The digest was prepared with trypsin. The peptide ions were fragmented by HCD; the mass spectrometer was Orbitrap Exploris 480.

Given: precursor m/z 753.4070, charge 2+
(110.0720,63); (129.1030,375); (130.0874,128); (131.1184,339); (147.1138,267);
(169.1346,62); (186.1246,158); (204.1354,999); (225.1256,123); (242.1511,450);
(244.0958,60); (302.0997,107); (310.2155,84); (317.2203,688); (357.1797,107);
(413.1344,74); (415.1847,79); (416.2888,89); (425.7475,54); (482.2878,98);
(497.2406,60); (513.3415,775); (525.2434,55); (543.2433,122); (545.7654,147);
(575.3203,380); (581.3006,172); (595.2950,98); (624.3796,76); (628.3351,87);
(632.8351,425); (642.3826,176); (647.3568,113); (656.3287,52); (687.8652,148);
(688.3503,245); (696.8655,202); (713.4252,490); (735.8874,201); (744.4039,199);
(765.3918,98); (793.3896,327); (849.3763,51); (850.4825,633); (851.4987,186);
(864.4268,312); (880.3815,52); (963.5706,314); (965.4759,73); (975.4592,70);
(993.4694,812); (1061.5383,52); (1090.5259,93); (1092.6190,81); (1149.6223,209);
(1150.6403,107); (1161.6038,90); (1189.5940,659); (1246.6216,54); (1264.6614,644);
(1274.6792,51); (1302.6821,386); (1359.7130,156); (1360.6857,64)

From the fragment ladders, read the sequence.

Converting the precursor at m/z 753.4070 (2+) to neutral mass gives 1504.799 Da.

Reading the y ions from the C-terminus, with water plus a proton (19.018) as the start:
y1 147.1138: +128.0960 = K
y2 204.1354: +57.0216 = G
y3 317.2203: +113.0849 = L/I
y4 416.2888: +99.0685 = V
y5 513.3415: +97.0527 = P
y6 642.3826: +129.0411 = E
y7 713.4252: +71.0426 = A
y8 850.4825: +137.0573 = H
y9 963.5706: +113.0881 = L/I
y10 1092.6190: +129.0484 = E
y11 1149.6223: +57.0033 = G
y12 1264.6614: +115.0391 = D
MH+ minus the last y ion: 241.15 = a mass that would fit L/I + Q

b ladder, read from the N-terminal end, beginning with a proton (1.007):
b2 242.1511: +241.1438 = a mass that would fit L/I + Q
b3 357.1797: +115.0286 = D
b? 543.2433: +186.0636 = a mass that would fit W, or A + D, or E + G
b? 656.3287: +113.0854 = L/I
b? 793.3896: +137.0609 = H
b? 864.4268: +71.0372 = A
b? 993.4694: +129.0426 = E
b? 1090.5259: +97.0565 = P
b? 1189.5940: +99.0681 = V
b? 1302.6821: +113.0881 = L/I
b? 1359.7130: +57.0309 = G
Interval from the last b ion to the full peptide (MH+ less H2O): 128.08 = K

So far the sequence reads {241.1438}DGELHAEPVLGK, with masses in place of the unread parts. Leu and Ile weigh the same, so both are written L.

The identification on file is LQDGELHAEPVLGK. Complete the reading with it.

The gap of 241.1438 is LQ, calculated 241.143.
Calculated mass 1504.789 Da; observed 1504.799 Da.

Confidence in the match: 99%
Peak labels: 147.1138 [y1], 204.1354 [y2], 317.2203 [y3], 416.2888 [y4], 513.3415 [y5], 642.3826 [y6], 713.4252 [y7], 850.4825 [y8], 425.7475 [y8^2+], 963.5706 [y9], 482.2878 [y9^2+], 1092.6190 [y10], 1149.6223 [y11], 575.3203 [y11^2+], 1264.6614 [y12], 632.8351 [y12^2+], 696.8655 [y13^2+], 242.1511 [b2], 357.1797 [b3], 543.2433 [b5], 656.3287 [b6], 793.3896 [b7], 864.4268 [b8], 993.4694 [b9], 497.2406 [b9^2+], 1090.5259 [b10], 545.7654 [b10^2+], 1189.5940 [b11], 595.2950 [b11^2+], 1302.6821 [b12], 1359.7130 [b13], 129.1030 [y1-H2O], 130.0874 [y1-NH3], 186.1246 [y2-H2O], 624.3796 [y6-H2O], 687.8652 [y13-H2O^2+], 688.3503 [y13-NH3^2+], 225.1256 [b2-NH3], 975.4592 [b9-H2O], 628.3351 [a6], 765.3918 [a7], 965.4759 [a9], 1161.6038 [a11], 1274.6792 [a12], 744.4039 [parent-H2O^2+], 244.0958 [QD internal], 302.0997 [DGE internal], 310.2155 [PVL internal], 415.1847 [DGEL internal], 110.0720 [Imm-H]